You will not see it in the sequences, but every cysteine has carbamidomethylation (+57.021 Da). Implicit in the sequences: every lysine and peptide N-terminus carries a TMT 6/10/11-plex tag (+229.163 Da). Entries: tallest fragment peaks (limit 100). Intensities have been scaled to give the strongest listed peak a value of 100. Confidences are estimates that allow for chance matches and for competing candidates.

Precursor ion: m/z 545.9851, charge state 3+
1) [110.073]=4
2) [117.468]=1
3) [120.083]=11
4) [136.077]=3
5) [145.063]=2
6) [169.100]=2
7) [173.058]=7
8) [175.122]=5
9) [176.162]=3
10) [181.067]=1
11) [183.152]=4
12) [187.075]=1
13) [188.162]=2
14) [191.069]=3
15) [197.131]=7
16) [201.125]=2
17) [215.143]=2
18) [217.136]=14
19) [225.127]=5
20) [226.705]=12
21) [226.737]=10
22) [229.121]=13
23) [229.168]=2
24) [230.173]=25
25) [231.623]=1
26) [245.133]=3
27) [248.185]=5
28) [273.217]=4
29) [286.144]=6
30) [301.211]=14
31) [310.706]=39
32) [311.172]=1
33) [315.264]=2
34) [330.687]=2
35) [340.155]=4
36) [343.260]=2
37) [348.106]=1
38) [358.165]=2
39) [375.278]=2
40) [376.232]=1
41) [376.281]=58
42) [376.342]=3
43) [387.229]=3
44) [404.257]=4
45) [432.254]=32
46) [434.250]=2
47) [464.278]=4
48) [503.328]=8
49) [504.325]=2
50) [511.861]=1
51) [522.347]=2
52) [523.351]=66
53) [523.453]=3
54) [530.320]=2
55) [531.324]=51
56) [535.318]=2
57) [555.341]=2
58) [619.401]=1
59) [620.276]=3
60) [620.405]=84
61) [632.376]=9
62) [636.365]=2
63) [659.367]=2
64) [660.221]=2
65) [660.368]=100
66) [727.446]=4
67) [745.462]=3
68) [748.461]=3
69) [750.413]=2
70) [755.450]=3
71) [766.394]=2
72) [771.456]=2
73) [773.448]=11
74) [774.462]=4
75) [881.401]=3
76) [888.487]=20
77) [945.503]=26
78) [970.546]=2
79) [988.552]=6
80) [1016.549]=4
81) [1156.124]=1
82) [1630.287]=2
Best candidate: AMVELDGAPFK 99%
PTMs: only the fixed ones
Formula: C69[13C]8H124N14[15N]2O20S
Cleavages seen: 10 of 10
Protein: (thale cress) hypothetical protein (AT9943_LOCUS14893, A0A7G2F1L4)
Measured neutral mass: 1634.933 Da
Fragment ions: 120.08 imm F | 145.06 internal DG-CO | 169.10 internal AP | 173.06 internal DG | 201.13 internal VE-CO | 217.14 internal PF-CO | 229.12 internal VE | 230.17 whole tag | 245.13 internal PF | 273.22 a1+ | 286.14 internal LDG | 301.21 b1+ | 310.71 y3++ | 340.16 internal ELD-H2O | 358.17 internal ELD | 376.28 y1+ | 404.26 a2+ | 432.25 b2+ | 503.33 a3+ | 504.33 a3+ M+1 | 523.35 y2+ | 531.32 b3+ | 620.41 y3+ | 632.38 a4+ | 659.37 y10-H2O++ | 660.37 b4+ | 745.46 a5+ | 748.46 y5+ | 773.45 b5+ | 774.46 b5+ M+1 | 888.49 b6+ | 945.50 b7+ | 988.55 a8+ | 1016.55 b8+

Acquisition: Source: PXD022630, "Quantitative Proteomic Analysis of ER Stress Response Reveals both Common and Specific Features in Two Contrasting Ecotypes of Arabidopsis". Source species: Arabidopsis thaliana. Conditions of this sample: material: whole seedlings. Proteolysis was carried out with trypsin. Instrument used: Q Exactive. Fragmentation used: HCD.